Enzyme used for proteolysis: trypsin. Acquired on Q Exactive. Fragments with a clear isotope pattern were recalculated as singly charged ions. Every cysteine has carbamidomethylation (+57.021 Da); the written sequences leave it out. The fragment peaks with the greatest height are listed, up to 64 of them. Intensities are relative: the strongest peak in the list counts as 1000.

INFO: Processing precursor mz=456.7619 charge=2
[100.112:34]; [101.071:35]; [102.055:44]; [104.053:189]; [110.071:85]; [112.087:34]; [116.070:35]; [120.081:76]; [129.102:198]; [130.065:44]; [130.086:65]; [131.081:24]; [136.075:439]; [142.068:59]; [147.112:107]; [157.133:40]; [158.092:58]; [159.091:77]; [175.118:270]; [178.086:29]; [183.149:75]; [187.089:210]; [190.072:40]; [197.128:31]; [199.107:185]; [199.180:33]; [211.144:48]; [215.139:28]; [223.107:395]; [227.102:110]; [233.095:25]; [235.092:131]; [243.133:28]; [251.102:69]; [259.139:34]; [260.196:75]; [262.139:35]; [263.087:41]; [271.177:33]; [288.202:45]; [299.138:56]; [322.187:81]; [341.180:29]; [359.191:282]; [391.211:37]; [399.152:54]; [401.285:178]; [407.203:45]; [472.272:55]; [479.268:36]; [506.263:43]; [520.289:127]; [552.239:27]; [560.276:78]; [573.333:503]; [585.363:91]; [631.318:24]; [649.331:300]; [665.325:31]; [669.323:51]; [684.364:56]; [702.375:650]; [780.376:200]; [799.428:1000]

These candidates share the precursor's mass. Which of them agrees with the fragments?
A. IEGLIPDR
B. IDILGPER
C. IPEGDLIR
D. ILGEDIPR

(C)
For the b and y ions, the match counts are 3 for A, 2 for B, 7 for C and 2 for D.

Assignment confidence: 99%
Marked peaks: immonium E = 102.055, immonium R-NH3 = 112.087, y1-NH3 = 158.092, y1 = 175.118, a2 = 183.149, b2 = 211.144, y2-NH3 = 271.177, y2 = 288.202, y7-H2O 2+ = 391.211, internal PEGD = 399.152, y3 = 401.285, y5 = 573.333, y6-H2O = 684.364, y6 = 702.375, y7 = 799.428